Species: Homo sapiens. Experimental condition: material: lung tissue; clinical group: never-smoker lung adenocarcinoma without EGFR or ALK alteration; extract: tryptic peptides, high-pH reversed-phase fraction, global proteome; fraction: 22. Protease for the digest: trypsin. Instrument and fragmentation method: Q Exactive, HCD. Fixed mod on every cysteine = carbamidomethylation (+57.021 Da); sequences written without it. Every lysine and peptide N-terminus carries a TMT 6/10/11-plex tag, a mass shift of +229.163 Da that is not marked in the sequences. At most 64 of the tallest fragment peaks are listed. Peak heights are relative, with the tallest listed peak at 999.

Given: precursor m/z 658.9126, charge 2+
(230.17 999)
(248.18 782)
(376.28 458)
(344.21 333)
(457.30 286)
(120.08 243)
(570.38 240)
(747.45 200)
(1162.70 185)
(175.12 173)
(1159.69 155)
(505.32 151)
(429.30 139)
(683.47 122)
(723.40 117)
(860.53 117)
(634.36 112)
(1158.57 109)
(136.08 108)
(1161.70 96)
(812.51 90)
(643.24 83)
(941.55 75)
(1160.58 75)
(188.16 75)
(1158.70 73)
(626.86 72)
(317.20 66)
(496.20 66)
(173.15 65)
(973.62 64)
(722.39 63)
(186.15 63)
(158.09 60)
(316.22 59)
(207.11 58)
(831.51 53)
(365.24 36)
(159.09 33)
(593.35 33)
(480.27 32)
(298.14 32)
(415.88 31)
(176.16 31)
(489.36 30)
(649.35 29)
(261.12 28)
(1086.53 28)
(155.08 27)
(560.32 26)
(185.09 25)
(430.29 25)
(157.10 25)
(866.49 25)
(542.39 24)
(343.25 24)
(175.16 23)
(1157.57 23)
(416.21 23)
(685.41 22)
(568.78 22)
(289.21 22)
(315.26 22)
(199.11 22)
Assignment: NLLLEEK 70%; or NIILEEK 10%; or NLILEEK 10%; or NILLEEK 10%
Observed mass: 1315.811 Da
Peak labels (first sequence):
| m/z | ion |
|---|---|
| 230.17 | cleaved tag |
| 316.22 | a1 |
| 344.21 | b1 |
| 376.28 | y1 |
| 429.30 | a2 |
| 457.30 | b2 |
| 505.32 | y2 |
| 542.39 | a3 |
| 570.38 | b3 |
| 634.36 | y3 |
| 683.47 | b4 |
| 747.45 | y4 |
| 812.51 | b5 |
| 860.53 | y5 |
| 941.55 | b6 |
| 973.62 | y6 |